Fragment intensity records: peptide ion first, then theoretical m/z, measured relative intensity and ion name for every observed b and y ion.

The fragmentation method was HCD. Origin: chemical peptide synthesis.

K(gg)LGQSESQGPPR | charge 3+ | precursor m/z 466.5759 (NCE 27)
175.119/6% [y1]
185.116/5% [y3^2]
213.627/3% [y4^2]
272.172/9% [y2]
277.656/3% [y5^2]
314.674/2% [b5^2]
321.172/5% [y6^2]
356.229/11% [b2]
369.224/27% [y3]
379.196/4% [b6^2]
413.251/3% [b3]
422.712/7% [b7^2]
426.246/100% [y4]
486.741/1% [b8^2]
515.252/4% [b9^2]
541.309/17% [b4]
554.305/30% [y5]
612.304/1% [b11^2]
628.341/16% [b5]
641.337/46% [y6]
757.384/21% [b6]
770.379/3% [y7]
844.416/6% [b7]
857.411/4% [y8]
972.474/1% [b8]

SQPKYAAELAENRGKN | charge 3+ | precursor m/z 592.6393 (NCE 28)
133.061/6% [y1]
216.098/41% [b2]
294.664/2% [y5^2]
318.177/1% [y3]
359.186/2% [y6^2]
394.704/5% [y7^2]
438.217/4% [b8^2]
451.246/8% [y8^2]
494.759/3% [b9^2]
515.767/2% [y9^2]
530.277/2% [b10^2]
551.286/2% [y10^2]
586.805/3% [y11^2]
588.321/6% [y5]
668.336/11% [y12^2]
675.346/1% [b6]
717.364/10% [y6]
729.870/1% [b13^2]
732.384/5% [y13^2]
746.383/2% [b7]
758.381/1% [b14^2]
780.910/100% [y14^2]
788.401/14% [y7]
822.429/7% [b15^2]
875.426/10% [b8]
901.485/4% [y8]
988.510/1% [b9]
1030.528/1% [y9]
1172.602/1% [y11]

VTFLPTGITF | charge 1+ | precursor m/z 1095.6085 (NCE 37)
166.086/13% [y1]
201.123/53% [b2]
267.134/100% [y2]
348.192/30% [b3]
461.276/10% [b4]
635.340/40% [y6]
748.424/3% [y7]

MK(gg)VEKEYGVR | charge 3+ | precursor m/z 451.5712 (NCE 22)
175.119/10% [y1]
247.640/8% [y4^2]
274.187/4% [y2]
312.161/5% [y5^2]
331.209/52% [y3]
365.699/7% [b5^2]
374.186/23% [b2]
376.208/20% [y6^2]
430.221/43% [b6^2]
440.730/16% [y7^2]
473.254/12% [b3]
490.264/94% [y8^2]
494.272/73% [y4]
511.752/24% [b7^2]
602.297/22% [b4]
611.333/100% [y9^2]
623.315/37% [y5]
730.392/14% [b5]
751.410/5% [y6]
859.434/5% [b6]

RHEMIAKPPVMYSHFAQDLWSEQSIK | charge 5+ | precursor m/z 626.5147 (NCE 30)
147.113/12% [y1]
212.109/1% [b3^2]
260.197/4% [y2]
277.629/2% [b4^2]
334.171/3% [b5^2]
346.185/4% [y6^2]
347.229/10% [y3]
354.196/2% [b9^3]
387.218/1% [b10^3]
423.210/4% [b3]
433.737/5% [b7^2]
439.224/4% [y7^2]
475.287/11% [y4]
482.263/20% [b8^2]
530.790/3% [b9^2]
554.250/8% [b4]
559.950/9% [b14^3]
580.324/12% [b10^2]
604.330/20% [y5]
608.973/9% [b15^3]
632.652/18% [b16^3]
645.844/4% [b11^2]
667.334/10% [b5]
675.338/14% [b17^3]
691.362/87% [y6]
713.680/100% [b18^3]
727.376/4% [b12^2]
738.372/24% [b6]
751.375/7% [b19^3]
770.892/5% [b13^2]
813.401/3% [b20^3]
839.421/11% [b14^2]
866.466/49% [b7]
877.441/42% [y7]
912.955/3% [b15^2]
948.474/4% [b16^2]
1070.017/4% [b18^2]
1126.559/3% [b19^2]

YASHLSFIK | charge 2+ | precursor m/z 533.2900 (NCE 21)
147.113/33% [y1]
235.108/36% [b2]
260.197/6% [y2]
322.140/9% [b3]
372.724/14% [y6^2]
416.240/100% [y7^2]
451.758/40% [y8^2]
459.199/10% [b4]
494.297/20% [y4]
572.283/14% [b5]
607.381/20% [y5]
659.315/3% [b6]
744.440/17% [y6]
806.383/11% [b7]
831.472/55% [y7]
902.509/9% [y8]
919.467/31% [b8]

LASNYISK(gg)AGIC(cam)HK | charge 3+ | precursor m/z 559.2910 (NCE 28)
147.113/14% [y1]
185.128/24% [b2]
272.160/2% [b3]
284.172/4% [y2]
307.658/2% [y5^2]
343.176/1% [y6^2]
386.203/2% [b4]
444.202/9% [y3]
464.245/2% [y7^2]
507.761/17% [y8^2]
549.267/6% [b5]
557.286/3% [y4]
564.303/17% [y9^2]
614.308/18% [y5]
645.835/19% [y10^2]
662.351/2% [b6]
685.345/20% [y6]
702.856/17% [y11^2]
746.372/100% [y12^2]
781.891/65% [y13^2]
927.483/7% [y7]
1014.515/27% [y8]
1127.599/8% [y9]

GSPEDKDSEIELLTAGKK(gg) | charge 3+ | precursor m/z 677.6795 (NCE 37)
145.061/6% [b2]
261.156/55% [y1]
389.251/43% [y2]
446.272/81% [y3]
473.193/3% [b9^2]
486.183/3% [b5]
517.309/61% [y4]
529.735/3% [b10^2]
594.257/2% [b11^2]
614.278/5% [b6]
618.357/100% [y5]
729.305/8% [b7]
731.441/40% [y6]
816.337/3% [b8]
844.525/13% [y7]
945.380/39% [b9]
973.568/4% [y8]
1058.464/17% [b10]
1187.506/31% [b11]
1300.590/6% [b12]